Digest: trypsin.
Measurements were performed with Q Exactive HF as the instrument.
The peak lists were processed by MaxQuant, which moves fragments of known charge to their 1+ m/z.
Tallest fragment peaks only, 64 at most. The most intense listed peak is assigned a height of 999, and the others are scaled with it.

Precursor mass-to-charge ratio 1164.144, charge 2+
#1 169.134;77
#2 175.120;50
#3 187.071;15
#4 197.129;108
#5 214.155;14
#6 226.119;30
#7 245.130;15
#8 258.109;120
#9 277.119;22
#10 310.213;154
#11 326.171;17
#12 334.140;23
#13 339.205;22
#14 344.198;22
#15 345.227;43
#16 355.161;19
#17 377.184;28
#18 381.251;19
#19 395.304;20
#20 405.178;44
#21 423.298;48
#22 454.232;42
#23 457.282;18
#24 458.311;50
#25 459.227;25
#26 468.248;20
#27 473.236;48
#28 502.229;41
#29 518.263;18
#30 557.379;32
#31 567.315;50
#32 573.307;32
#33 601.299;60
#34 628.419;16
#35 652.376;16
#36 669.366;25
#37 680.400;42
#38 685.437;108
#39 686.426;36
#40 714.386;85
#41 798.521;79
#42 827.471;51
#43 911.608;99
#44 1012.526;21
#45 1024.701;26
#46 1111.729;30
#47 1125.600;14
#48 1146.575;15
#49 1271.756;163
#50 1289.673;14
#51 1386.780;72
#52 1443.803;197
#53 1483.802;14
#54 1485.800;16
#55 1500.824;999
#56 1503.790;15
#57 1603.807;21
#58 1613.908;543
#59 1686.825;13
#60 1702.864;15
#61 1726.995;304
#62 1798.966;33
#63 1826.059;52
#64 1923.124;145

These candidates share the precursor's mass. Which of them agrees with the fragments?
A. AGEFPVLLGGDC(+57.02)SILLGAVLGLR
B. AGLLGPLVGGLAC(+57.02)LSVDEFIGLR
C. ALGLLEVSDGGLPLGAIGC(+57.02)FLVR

(A)

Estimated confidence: 0.99
Interpreted peaks: 169.134: internal PV-CO, 175.120: y(1), 187.071: internal GE, 197.129: internal PV, 245.130: internal FP, 258.109: b(3), 277.119: internal EF, 310.213: internal PVL, 334.140: internal GEF, 344.198: internal FPV, 345.227: y(3), 377.184: a(4), 405.178: b(4), 423.298: internal PVLL, 457.282: internal FPVL, 458.311: y(4), 502.229: b(5), 557.379: y(5), 573.307: a(6), 601.299: b(6), 628.419: y(6), 685.437: y(7), 714.386: b(7), 798.521: y(8), 827.471: b(8), 911.608: y(9), 1024.701: y(10), 1111.729: y(11), 1271.756: y(12), 1386.780: y(13), 1443.803: y(14), 1483.802: y(15)-NH3, 1500.824: y(15), 1613.908: y(16), 1726.995: y(17), 1826.059: y(18), 1923.124: y(19)